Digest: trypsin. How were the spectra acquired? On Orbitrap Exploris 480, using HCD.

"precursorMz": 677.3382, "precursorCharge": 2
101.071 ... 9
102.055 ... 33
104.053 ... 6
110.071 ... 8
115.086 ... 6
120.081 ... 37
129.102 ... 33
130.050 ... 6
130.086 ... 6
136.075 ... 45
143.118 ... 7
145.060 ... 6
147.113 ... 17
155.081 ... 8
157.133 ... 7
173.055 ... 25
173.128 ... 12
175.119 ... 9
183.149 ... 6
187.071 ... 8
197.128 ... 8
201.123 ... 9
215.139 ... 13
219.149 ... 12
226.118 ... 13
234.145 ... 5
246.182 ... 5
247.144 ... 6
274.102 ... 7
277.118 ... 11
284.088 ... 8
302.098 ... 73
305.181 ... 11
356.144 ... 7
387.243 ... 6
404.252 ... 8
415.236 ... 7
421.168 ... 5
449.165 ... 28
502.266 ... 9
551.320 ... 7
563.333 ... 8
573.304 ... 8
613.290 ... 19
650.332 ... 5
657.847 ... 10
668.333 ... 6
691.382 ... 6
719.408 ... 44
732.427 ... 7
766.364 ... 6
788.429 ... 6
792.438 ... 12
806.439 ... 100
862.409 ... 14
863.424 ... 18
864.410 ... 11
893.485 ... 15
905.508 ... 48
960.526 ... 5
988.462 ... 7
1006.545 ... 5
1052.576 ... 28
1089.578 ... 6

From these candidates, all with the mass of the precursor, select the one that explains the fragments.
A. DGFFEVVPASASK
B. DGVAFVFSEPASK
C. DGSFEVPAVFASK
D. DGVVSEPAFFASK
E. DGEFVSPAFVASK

Answer: E (DGEFVSPAFVASK). b and y ions with a match: 4 for A, 4 for B, 6 for C, 4 for D and 12 for E.

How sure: 99%
Peak assignments: 806.44 y8, 302.10 b3, 905.51 y9, 719.41 y7, 120.08 immonium F, 129.10 y1-H2O, 102.06 immonium E, 1052.58 y10, 449.17 b4, 173.06 b2, 147.11 y1, 219.15 int(FV-CO), 305.18 y3, 277.12 int(EF), 404.25 y4, 187.07 int(GE), 573.30 int(PAFVAS), 284.09 b3-H2O, 274.10 a3, 551.32 y5, 415.24 int(PAFV), 130.09 y1-NH3, 145.06 a2, 247.14 int(FV), 668.33 precursor-H2O++, 788.43 y8-H2O, 421.17 a4, 234.15 y2